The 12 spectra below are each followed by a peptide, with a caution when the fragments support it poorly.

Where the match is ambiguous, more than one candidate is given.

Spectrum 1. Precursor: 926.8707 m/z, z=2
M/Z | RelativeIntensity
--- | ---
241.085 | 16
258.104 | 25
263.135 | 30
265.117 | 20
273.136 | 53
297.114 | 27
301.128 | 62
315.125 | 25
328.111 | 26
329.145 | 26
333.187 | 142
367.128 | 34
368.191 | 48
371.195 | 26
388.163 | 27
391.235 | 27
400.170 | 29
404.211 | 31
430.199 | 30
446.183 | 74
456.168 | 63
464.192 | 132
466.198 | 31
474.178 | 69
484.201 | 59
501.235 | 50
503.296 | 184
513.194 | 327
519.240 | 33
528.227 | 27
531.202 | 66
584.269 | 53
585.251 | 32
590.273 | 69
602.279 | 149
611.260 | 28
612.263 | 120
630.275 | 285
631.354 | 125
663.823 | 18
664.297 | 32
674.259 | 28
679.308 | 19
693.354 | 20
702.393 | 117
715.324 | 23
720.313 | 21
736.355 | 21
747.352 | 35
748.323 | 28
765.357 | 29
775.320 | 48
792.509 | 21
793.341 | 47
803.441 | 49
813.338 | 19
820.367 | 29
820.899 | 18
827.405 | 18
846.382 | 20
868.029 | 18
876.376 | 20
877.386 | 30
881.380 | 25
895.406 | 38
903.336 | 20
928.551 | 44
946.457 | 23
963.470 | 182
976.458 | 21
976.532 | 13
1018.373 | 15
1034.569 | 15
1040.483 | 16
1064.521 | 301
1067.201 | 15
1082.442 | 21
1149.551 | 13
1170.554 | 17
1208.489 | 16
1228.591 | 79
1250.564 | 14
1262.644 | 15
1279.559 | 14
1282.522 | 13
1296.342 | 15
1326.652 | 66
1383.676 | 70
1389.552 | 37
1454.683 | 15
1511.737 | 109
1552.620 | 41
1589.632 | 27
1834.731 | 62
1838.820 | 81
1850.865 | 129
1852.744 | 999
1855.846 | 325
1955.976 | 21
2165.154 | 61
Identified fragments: {"519.240": "y4", "590.273": "y5 +A", "820.367": "y7 +TE", "1082.442": "y9 +MM", "1389.552": "y11 +FC(+57.02)", "1552.620": "y12 +Y", "301.128": "b2 +HY", "464.192": "b3 +Y", "611.260": "b4 +F", "501.235": "y4-H2O", "446.183": "b3-H2O", "273.136": "a2"}
Best match: HYYFC(+57.02)MMTEAEQDK [90%]
Intensity explained: 10%

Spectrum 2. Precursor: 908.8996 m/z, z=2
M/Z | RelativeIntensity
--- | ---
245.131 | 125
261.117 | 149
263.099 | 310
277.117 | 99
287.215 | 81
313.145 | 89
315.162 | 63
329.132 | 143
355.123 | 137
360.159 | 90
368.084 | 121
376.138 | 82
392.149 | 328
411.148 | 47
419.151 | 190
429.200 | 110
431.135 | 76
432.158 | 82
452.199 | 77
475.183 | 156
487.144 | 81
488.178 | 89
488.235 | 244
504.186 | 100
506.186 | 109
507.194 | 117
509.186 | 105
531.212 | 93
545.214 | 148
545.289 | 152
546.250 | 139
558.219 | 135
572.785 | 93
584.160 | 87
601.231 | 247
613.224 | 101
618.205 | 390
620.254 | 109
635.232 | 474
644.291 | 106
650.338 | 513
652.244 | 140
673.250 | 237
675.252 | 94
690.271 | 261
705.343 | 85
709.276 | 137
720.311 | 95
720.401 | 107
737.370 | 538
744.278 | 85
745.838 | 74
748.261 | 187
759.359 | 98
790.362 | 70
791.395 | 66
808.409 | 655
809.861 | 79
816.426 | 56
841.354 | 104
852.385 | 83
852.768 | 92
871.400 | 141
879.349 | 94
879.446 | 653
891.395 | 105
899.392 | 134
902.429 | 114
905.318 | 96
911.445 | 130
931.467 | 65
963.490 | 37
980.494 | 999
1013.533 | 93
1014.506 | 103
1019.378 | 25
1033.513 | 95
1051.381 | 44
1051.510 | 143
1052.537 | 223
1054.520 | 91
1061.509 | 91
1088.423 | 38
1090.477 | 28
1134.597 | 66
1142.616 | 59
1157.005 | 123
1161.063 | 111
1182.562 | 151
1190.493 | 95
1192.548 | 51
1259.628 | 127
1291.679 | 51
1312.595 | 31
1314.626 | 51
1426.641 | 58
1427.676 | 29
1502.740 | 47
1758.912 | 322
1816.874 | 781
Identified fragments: {"1182.562": "y11", "419.151": "b4", "506.186": "b5 +S", "635.232": "b6 +E", "488.178": "b5-H2O"}
Best match: MAESSESFTMASSPAQR [60%]; alternatively none of these [40%]

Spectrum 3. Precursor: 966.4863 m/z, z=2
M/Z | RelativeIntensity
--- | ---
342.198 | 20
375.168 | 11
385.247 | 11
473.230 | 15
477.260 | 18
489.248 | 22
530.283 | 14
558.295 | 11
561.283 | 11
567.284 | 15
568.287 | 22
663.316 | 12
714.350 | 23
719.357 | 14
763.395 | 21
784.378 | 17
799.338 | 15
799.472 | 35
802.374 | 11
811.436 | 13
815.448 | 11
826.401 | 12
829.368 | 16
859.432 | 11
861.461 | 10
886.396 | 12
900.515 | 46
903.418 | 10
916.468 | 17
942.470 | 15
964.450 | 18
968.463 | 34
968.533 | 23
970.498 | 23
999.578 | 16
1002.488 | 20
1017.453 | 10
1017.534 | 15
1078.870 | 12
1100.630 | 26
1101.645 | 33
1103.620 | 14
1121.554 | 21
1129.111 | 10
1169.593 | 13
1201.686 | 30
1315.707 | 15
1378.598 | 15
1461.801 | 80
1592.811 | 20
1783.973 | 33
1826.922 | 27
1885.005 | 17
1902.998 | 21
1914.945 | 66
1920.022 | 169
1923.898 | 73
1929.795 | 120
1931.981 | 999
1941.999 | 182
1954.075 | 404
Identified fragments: {"477.260": "y5", "763.395": "y8 +QGT", "1103.620": "y11 +QVL", "567.284": "b5", "714.350": "b6 +F", "829.368": "b7 +D", "1169.593": "b10 +QVL", "561.283": "y6-NH3", "719.357": "b13-H2O^2+", "1931.981": "prec"}
Best match: (-17.03)-QTKPEFDQVLQGTAASTK [90%]
Intensity explained: 38%

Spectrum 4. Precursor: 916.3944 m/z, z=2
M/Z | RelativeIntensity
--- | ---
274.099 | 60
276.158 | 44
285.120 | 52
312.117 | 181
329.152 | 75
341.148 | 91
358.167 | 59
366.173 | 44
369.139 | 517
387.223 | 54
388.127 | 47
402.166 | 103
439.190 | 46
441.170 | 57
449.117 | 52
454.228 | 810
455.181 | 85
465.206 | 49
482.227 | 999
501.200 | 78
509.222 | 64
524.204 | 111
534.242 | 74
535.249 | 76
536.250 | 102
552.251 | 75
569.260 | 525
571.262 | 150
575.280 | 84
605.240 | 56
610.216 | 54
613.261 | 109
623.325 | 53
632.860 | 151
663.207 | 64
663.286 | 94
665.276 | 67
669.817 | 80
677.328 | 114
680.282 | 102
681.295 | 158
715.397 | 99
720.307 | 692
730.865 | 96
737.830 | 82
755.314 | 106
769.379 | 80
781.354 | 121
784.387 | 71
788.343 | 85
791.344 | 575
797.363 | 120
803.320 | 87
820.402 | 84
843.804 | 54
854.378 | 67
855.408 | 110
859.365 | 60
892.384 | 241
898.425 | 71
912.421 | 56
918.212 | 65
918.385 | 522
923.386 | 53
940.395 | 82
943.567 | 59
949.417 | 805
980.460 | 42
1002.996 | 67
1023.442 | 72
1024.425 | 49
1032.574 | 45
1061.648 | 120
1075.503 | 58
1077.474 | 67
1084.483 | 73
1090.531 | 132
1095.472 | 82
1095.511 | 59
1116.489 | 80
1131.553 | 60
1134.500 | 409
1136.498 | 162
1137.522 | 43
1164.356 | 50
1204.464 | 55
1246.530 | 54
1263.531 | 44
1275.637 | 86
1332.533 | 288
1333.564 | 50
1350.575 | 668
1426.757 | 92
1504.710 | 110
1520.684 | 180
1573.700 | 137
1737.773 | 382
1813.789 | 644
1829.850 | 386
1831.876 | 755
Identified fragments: {"276.158": "y2 +EK", "534.242": "y4 +EE", "663.286": "y5 +E", "720.307": "y6 +G", "791.344": "y7 +A", "892.384": "y8 +T", "949.417": "y9 +G", "1077.474": "y10 +Q", "1134.500": "y11 +G", "1263.531": "y12 +E", "1350.575": "y13 +S", "1520.684": "y15 +GI", "312.117": "b3 +(-17.03)-QEA", "369.139": "b4 +G", "482.227": "b5 +I", "569.260": "b6 +S", "755.314": "b8 +EG", "940.395": "b10 +QG", "1116.489": "y11-H2O", "1246.530": "y12-NH3", "1332.533": "y13-H2O", "1333.564": "y13-NH3", "1573.700": "y16-H2O", "465.206": "b5-NH3", "680.282": "b7-H2O", "923.386": "b10-NH3", "1023.442": "b11-H2O", "1024.425": "b11-NH3", "1095.472": "b12-NH3", "341.148": "a4", "454.228": "a5", "402.166": "internal SEGQ"}
Best match: (-17.03)-QEAGISEGQGTAGEEEEK [99%]
Intensity explained: 52%

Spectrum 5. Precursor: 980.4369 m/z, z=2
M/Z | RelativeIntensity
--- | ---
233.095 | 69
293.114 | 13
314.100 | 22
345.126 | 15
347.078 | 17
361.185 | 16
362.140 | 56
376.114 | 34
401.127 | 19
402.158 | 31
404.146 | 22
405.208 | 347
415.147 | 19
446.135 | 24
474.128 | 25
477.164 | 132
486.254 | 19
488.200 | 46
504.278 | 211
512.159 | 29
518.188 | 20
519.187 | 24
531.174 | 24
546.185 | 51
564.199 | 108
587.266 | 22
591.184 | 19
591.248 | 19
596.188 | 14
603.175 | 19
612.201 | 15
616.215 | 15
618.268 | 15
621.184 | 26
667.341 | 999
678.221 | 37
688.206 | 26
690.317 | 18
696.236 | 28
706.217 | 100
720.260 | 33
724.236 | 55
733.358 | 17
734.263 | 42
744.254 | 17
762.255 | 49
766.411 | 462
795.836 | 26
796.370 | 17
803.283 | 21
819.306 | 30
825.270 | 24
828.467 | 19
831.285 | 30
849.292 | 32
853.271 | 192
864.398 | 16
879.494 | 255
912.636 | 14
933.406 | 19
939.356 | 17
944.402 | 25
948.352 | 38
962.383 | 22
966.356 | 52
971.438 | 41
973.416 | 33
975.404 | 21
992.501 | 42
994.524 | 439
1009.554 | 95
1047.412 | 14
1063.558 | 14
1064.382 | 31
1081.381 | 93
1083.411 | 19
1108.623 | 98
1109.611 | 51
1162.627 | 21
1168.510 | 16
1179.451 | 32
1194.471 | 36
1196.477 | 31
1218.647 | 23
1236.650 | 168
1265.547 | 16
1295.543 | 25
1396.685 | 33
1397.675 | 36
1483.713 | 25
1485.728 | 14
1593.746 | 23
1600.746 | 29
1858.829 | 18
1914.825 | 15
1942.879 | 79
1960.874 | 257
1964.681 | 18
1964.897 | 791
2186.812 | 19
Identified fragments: {"405.208": "y3 +TER", "504.278": "y4 +V", "667.341": "y5 +Y", "766.411": "y6 +V", "879.494": "y7 +L", "994.524": "y8 +D", "1236.650": "y10 +EL", "1396.685": "y11 +C(+57.02)", "1483.713": "y12 +S", "864.398": "y14^2+ +ED", "1858.829": "y15 +M", "233.095": "b2 +TM", "362.140": "b3 +E", "477.164": "b4 +D", "564.199": "b5 +S", "724.236": "b6 +C(+57.02)", "853.271": "b7 +E", "966.356": "b8 +L", "1081.381": "b9 +D", "1194.471": "b10 +L", "1218.647": "y10-H2O", "733.358": "y12-H2O^2+", "546.185": "b5-H2O", "706.217": "b6-H2O", "948.352": "b8-H2O", "696.236": "a6", "971.438": "prec-H2O^2+"}
Best match: TMEDSC(+57.02)ELDLVYVTER [99%]
Intensity explained: 58%

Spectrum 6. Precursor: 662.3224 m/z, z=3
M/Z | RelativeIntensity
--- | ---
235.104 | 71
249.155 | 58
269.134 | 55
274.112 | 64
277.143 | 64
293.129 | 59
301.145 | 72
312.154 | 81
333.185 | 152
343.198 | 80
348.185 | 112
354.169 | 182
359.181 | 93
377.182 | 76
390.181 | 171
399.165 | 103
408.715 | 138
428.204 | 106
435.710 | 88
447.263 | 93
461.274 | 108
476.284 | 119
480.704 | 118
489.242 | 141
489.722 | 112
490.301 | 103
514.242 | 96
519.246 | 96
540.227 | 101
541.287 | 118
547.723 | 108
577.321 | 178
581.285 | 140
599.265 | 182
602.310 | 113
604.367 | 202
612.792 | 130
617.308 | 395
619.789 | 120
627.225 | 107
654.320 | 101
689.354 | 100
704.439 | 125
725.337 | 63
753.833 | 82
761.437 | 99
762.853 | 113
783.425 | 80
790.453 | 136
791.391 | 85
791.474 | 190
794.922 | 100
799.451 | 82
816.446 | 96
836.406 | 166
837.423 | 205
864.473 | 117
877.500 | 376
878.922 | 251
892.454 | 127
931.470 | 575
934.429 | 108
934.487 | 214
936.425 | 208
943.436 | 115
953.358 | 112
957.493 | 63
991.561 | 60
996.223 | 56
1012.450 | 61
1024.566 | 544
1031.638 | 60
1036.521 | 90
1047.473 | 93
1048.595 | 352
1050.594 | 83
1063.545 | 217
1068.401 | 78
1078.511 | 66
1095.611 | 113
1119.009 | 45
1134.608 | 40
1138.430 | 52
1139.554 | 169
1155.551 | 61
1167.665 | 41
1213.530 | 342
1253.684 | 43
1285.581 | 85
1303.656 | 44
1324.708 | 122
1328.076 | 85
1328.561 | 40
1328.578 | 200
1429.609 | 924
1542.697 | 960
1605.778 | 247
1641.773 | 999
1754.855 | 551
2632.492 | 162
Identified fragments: {"514.242": "y9^2+", "1213.530": "y11 +GE", "1328.561": "y12 +D", "1429.609": "y13 +T", "1542.697": "y14 +I", "1641.773": "y15 +V", "1754.855": "y16 +I", "943.436": "y17^2+ +M", "762.853": "y14-H2O^2+", "934.429": "y17-H2O^2+"}
Best match: VMIVITDGESHDSPDLEK [90%]
Intensity explained: 27%

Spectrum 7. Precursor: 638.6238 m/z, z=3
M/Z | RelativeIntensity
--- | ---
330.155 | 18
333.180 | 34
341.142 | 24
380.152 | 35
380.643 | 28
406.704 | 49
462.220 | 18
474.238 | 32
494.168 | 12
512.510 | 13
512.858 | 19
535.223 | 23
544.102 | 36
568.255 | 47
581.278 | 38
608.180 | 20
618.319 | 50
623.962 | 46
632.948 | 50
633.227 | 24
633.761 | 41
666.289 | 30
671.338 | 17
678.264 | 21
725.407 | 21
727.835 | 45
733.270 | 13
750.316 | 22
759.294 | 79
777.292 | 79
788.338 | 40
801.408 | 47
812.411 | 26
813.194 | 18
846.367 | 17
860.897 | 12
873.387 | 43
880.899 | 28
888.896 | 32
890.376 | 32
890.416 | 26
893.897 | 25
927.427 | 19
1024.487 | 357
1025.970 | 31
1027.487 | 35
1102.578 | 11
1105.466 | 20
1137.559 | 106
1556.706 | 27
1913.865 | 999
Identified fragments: {"333.180": "y3 +EGK", "462.220": "y4 +E", "618.319": "y5 +R", "812.411": "y7 +GH", "406.704": "y7^2+", "927.427": "y8 +D", "1024.487": "y9 +P", "1137.559": "y10 +L", "1556.706": "y14", "888.896": "y16^2+ +GY", "777.292": "b7", "890.376": "b8 +L", "759.294": "b7-H2O", "380.152": "b7-H2O^2+", "330.155": "a3", "632.948": "prec-NH3^3+", "1913.865": "prec"}
Best match: HGYGC(+57.02)TTLPDGHREEGK [99%]
Intensity explained: 68%

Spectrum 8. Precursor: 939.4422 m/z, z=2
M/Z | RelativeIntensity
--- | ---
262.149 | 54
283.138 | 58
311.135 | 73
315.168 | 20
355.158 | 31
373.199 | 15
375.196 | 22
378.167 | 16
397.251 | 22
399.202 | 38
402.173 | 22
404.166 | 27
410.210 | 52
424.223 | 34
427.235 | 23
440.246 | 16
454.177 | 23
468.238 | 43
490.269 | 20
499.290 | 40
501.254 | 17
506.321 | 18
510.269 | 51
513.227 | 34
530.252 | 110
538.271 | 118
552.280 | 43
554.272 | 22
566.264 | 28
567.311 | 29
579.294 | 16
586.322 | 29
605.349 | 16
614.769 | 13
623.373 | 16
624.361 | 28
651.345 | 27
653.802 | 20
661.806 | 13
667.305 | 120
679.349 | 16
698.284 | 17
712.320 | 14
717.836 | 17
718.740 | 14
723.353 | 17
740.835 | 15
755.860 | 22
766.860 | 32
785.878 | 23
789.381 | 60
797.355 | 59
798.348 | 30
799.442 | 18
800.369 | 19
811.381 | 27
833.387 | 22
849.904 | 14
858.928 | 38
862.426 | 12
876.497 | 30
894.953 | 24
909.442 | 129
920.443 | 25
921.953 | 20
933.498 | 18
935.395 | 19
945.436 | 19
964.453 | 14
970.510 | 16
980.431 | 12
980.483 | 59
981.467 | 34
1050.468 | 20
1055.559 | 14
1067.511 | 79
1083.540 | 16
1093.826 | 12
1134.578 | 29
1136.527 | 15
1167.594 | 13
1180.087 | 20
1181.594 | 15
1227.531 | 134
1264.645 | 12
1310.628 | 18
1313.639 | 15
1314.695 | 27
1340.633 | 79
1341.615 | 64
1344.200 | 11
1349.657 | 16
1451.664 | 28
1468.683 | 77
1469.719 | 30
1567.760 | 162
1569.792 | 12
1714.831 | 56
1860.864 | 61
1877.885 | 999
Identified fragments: {"262.149": "y2 +SR", "399.202": "y3 +H", "530.252": "y4 +M", "667.305": "y5 +H", "909.442": "y7 +LE", "980.483": "y8 +A", "1067.511": "y9 +S", "1227.531": "y10 +C(+57.02)", "1340.633": "y11 +L", "1468.683": "y12 +Q", "1567.760": "y13 +V", "1714.831": "y14 +F", "311.135": "b2 +YF", "410.210": "b3 +V", "538.271": "b4 +Q", "651.345": "b5 +L", "811.381": "b6 +C(+57.02)", "513.227": "y4-NH3", "1050.468": "y9-NH3", "661.806": "y11-H2O^2+", "1451.664": "y12-NH3", "800.369": "b13-NH3^2+", "510.269": "a4", "1877.885": "prec", "501.254": "internal VQLC(+57.02)"}
Best match: YFVQLC(+57.02)SALEHMHSR [99%]
Intensity explained: 59%

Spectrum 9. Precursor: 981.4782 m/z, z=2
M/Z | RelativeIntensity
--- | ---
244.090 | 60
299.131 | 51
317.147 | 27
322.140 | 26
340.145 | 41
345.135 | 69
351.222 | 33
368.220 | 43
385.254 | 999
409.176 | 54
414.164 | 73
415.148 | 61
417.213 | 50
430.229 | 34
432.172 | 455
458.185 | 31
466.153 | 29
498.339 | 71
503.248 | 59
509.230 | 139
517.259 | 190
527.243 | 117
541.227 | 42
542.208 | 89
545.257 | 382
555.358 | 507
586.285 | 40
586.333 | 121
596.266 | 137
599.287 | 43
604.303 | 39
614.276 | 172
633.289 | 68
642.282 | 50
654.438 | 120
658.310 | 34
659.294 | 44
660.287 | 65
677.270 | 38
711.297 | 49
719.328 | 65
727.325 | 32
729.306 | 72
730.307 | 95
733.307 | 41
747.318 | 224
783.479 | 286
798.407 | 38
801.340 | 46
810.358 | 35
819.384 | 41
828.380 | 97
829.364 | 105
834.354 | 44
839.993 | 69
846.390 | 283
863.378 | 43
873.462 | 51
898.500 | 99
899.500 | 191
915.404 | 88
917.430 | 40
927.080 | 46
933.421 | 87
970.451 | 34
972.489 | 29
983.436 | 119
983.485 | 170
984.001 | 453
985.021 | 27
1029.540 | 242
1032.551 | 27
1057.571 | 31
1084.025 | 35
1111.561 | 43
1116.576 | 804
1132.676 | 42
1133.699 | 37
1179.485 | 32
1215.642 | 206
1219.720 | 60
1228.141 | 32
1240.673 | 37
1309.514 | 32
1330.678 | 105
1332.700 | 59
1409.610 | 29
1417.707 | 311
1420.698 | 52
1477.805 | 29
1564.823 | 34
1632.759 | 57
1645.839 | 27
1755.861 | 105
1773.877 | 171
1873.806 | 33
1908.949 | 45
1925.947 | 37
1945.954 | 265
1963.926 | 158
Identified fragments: {"385.254": "y3 +PLR", "498.339": "y4 +I", "555.358": "y5 +G", "654.438": "y6 +V", "783.479": "y7 +E", "898.500": "y8 +D", "1029.540": "y9 +M", "1116.576": "y10 +S", "1215.642": "y11 +V", "1330.678": "y12 +D", "1417.707": "y13 +S", "1645.839": "y15 +DL", "1773.877": "y16 +Q", "317.147": "b3 +STQ", "432.172": "b4 +D", "545.257": "b5 +L", "747.318": "b7 +SD", "846.390": "b8 +V", "933.421": "b9 +S", "1179.485": "b11 +MD", "1755.861": "y16-H2O", "299.131": "b3-H2O", "414.164": "b4-H2O", "415.148": "b4-NH3", "527.243": "b5-H2O", "614.276": "b6-H2O", "729.306": "b7-H2O", "828.380": "b8-H2O", "829.364": "b8-NH3", "915.404": "b9-H2O", "719.328": "a7", "972.489": "prec-H2O^2+"}
Best match: STQDLSDVSMDEVGIPLR [99%]
Intensity explained: 59%

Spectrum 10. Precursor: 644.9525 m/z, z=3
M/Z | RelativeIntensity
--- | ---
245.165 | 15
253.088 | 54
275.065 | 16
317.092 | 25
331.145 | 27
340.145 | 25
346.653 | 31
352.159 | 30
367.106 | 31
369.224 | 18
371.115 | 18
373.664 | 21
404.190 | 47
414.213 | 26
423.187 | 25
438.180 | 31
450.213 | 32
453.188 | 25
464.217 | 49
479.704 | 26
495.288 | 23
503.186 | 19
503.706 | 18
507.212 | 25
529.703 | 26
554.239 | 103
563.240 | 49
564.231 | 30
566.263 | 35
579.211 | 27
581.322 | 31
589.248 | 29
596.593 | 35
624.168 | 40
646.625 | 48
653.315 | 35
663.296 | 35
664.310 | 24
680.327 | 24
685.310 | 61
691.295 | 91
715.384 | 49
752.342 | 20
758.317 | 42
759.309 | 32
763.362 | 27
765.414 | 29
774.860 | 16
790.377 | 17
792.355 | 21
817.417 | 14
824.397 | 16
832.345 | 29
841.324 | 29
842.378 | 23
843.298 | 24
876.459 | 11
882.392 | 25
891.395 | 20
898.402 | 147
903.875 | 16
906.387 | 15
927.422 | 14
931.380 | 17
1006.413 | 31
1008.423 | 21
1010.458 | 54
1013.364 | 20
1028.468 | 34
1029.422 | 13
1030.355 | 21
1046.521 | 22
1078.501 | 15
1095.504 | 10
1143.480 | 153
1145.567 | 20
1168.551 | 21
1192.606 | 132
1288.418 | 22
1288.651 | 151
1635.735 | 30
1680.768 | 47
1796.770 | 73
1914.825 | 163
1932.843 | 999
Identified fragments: {"404.190": "y3 +C(+57.02)PK", "564.231": "y4 +C(+57.02)", "758.317": "y6 +GH", "453.188": "y7^2+ +F", "1006.413": "y8 +T", "503.706": "y8^2+", "1143.480": "y9 +H", "1680.768": "y14", "898.402": "y15^2+ +D", "253.088": "b2 +HD", "352.159": "b3 +V", "554.239": "b5 +MA", "691.295": "b6 +H", "790.377": "b7 +V", "927.422": "b8 +H", "464.217": "b8^2+", "1028.468": "b9 +T", "685.310": "b12^2+ +FGH", "563.240": "y9-H2O^2+", "1010.458": "b9-H2O", "663.296": "a6", "1932.843": "prec", "340.145": "internal MAH"}
Best match: HDVMAHVHTFGHC(+57.02)C(+57.02)PK [99%]
Intensity explained: 53%

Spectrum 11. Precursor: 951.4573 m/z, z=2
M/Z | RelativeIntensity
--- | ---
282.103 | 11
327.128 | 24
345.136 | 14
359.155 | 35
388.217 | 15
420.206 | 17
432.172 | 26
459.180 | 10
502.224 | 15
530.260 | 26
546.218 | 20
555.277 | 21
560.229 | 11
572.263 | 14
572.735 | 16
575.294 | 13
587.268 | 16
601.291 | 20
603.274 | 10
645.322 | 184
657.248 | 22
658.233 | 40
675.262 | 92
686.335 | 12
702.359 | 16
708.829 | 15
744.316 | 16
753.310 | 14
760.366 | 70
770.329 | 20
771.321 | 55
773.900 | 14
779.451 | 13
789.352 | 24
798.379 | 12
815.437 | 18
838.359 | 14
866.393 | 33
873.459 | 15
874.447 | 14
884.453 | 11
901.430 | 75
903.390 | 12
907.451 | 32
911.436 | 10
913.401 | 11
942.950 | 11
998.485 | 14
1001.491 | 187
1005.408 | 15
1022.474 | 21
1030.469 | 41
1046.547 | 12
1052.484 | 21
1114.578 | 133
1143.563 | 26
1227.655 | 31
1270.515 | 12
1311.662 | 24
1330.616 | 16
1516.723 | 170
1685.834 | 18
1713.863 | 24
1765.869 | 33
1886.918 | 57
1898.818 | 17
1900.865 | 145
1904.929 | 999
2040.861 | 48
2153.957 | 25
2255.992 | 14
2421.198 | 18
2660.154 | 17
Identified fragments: {"420.206": "y4", "645.322": "y6 +PQ", "1001.491": "y9 +EIN", "1114.578": "y10 +I", "1227.655": "y11 +L", "1685.834": "y15", "345.136": "b3 +DTQ", "432.172": "b4 +S", "546.218": "b5 +N", "675.262": "b6 +E", "901.430": "b8 +LI", "1030.469": "b9 +E", "1143.563": "b10 +I", "530.260": "y5-H2O", "327.128": "b3-H2O", "657.248": "b6-H2O", "658.233": "b6-NH3", "770.329": "b7-H2O", "771.321": "b7-NH3", "942.950": "prec-NH3^2+"}
Best match: DTQSNELIEINPQSEGK [99%]
Intensity explained: 32%

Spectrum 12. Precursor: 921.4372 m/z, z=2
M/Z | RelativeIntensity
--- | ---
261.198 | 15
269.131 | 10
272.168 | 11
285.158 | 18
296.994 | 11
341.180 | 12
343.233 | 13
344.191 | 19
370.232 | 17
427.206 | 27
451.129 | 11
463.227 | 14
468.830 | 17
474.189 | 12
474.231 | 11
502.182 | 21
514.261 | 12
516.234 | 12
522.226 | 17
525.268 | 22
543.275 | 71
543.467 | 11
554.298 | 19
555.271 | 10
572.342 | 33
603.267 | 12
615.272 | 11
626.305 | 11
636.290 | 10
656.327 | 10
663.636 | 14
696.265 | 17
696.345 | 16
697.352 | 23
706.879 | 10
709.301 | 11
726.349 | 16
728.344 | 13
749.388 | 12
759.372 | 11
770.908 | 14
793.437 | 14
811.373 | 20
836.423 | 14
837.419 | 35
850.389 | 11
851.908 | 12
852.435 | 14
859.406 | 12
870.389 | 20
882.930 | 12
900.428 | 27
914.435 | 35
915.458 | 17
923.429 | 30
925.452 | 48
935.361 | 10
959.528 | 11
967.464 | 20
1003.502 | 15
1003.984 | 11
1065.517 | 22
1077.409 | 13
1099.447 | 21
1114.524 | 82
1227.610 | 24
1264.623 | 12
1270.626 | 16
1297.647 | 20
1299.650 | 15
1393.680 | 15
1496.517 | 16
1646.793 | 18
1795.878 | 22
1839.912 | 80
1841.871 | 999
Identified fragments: {"636.290": "y5", "749.388": "y6 +L", "836.423": "y7 +S", "967.464": "y8 +M", "1114.524": "y9 +F", "1227.610": "y10 +L", "615.272": "b6", "728.344": "b7 +L", "341.180": "y3-NH3", "1841.871": "prec"}
Best match: IGEDAELFMSLYDPNK [90%]
Intensity explained: 50%

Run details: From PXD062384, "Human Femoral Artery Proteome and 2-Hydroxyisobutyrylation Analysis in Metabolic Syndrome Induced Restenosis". This one is from Homo sapiens. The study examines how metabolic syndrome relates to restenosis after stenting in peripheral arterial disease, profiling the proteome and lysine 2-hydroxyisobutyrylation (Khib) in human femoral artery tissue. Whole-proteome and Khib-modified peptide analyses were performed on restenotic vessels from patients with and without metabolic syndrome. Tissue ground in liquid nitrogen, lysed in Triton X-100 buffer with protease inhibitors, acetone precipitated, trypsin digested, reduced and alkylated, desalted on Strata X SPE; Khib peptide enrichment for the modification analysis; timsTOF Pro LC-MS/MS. Peptides were generated by digestion with trypsin. For these measurements the instrument was timsTOF Pro. These are deconvoluted peaks, so an ion of higher charge, the precursor included, can appear at its 1+ m/z.